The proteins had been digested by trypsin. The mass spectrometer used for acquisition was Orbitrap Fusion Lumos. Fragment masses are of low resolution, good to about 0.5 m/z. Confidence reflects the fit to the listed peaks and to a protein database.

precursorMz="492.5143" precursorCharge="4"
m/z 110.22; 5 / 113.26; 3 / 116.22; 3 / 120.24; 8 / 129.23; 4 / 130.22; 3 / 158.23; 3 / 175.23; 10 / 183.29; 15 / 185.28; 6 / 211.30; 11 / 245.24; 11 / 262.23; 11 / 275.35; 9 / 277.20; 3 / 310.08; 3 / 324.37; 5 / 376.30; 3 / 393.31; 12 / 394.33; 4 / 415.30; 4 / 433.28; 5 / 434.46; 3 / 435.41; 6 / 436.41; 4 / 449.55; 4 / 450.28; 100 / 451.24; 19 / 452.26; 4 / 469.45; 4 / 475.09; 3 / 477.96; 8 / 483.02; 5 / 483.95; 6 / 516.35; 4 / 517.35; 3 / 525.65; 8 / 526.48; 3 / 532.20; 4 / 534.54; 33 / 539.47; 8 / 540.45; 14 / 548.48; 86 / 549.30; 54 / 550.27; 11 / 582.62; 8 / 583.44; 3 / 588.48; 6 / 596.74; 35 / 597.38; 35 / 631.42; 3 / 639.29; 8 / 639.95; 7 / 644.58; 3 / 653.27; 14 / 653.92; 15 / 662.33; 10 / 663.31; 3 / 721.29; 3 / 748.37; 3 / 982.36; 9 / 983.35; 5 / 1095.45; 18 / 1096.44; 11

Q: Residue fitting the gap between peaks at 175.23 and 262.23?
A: Delta = 87.00; match: serine (S) (residue mass 87.03).

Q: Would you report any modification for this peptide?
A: Nope.

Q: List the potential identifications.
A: LGEFHHFNLPLLVGMSR
Confidence: very strong, 99%

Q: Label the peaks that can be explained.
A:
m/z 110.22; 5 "immonium H" / 113.26; 3 "unassigned" / 116.22; 3 "unassigned" / 120.24; 8 "immonium F" / 129.23; 4 "unassigned" / 130.22; 3 "unassigned" / 158.23; 3 "y1-NH3" / 175.23; 10 "y1" / 183.29; 15 "unassigned" / 185.28; 6 "unassigned" / 211.30; 11 "unassigned" / 245.24; 11 "y2-NH3" / 262.23; 11 "y2" / 275.35; 9 "y5²⁺" / 277.20; 3 "unassigned" / 310.08; 3 "unassigned" / 324.37; 5 "unassigned" / 376.30; 3 "y3-NH3" / 393.31; 12 "y3" / 394.33; 4 "y3 M+1" / 415.30; 4 "unassigned" / 433.28; 5 "y4-NH3" / 434.46; 3 "unassigned" / 435.41; 6 "unassigned" / 436.41; 4 "unassigned" / 449.55; 4 "unassigned" / 450.28; 100 "y4" / 451.24; 19 "y4 M+1" / 452.26; 4 "unassigned" / 469.45; 4 "unassigned" / 475.09; 3 "unassigned" / 477.96; 8 "unassigned" / 483.02; 5 "unassigned" / 483.95; 6 "unassigned" / 516.35; 4 "unassigned" / 517.35; 3 "unassigned" / 525.65; 8 "unassigned" / 526.48; 3 "unassigned" / 532.20; 4 "unassigned" / 534.54; 33 "unassigned" / 539.47; 8 "unassigned" / 540.45; 14 "unassigned" / 548.48; 86 "b9²⁺" / 549.30; 54 "unassigned" / 550.27; 11 "unassigned" / 582.62; 8 "unassigned" / 583.44; 3 "unassigned" / 588.48; 6 "unassigned" / 596.74; 35 "b10²⁺" / 597.38; 35 "unassigned" / 631.42; 3 "unassigned" / 639.29; 8 "unassigned" / 639.95; 7 "unassigned" / 644.58; 3 "unassigned" / 653.27; 14 "b11²⁺" / 653.92; 15 "unassigned" / 662.33; 10 "y6" / 663.31; 3 "y6 M+1" / 721.29; 3 "b6" / 748.37; 3 "unassigned" / 982.36; 9 "b8" / 983.35; 5 "b8 M+1" / 1095.45; 18 "b9" / 1096.44; 11 "b9 M+1"

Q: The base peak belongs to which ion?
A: Ion: y4. m/z: 450.28. Corresponds to the last 4 residues (GMSR), charge 1+.

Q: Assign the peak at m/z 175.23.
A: m/z 175.23 represents y1, namely the last residue (R), charge 1+.

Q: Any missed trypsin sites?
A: Missed cleavages: none.